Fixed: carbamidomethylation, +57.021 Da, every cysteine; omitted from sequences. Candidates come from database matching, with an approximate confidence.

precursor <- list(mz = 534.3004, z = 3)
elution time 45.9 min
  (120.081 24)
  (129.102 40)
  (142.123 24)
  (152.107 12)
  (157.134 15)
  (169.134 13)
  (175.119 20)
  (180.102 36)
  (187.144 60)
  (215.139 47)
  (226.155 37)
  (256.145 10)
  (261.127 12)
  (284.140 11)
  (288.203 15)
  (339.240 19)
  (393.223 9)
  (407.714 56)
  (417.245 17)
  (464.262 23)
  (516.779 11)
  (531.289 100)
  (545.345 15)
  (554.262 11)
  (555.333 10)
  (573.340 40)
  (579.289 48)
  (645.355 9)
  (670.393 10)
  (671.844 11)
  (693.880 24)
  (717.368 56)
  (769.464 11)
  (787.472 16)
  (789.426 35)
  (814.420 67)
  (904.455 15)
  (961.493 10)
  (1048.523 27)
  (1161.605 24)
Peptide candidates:
#1 LTPKISFPWNEIR [0.99]
Calculated mass: 1599.8773 Da; Mass error: +1.3 ppm; Matched intensity: 68%; Bonds covered: 11 of 12; Residues whose order the peaks leave open: L1-T2
Ions assigned:
120.081  F immonium
175.119  y1
187.144  a2
215.139  b2
226.155  int PK
256.145  int PW-28
284.140  int PW
288.203  y2
339.240  int PKI
407.714  y6^2
417.245  y3
531.289  y4
573.340  int PKISF
645.355  y10^2
670.393  int PKISFP
693.880  y11^2
717.368  y5
769.464  b7-18
787.472  b7
814.420  y6
961.493  y7
1048.523  y8
1161.605  y9

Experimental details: Sample details: run type: standard. Fragmentation used: HCD. Material: synthetic peptides.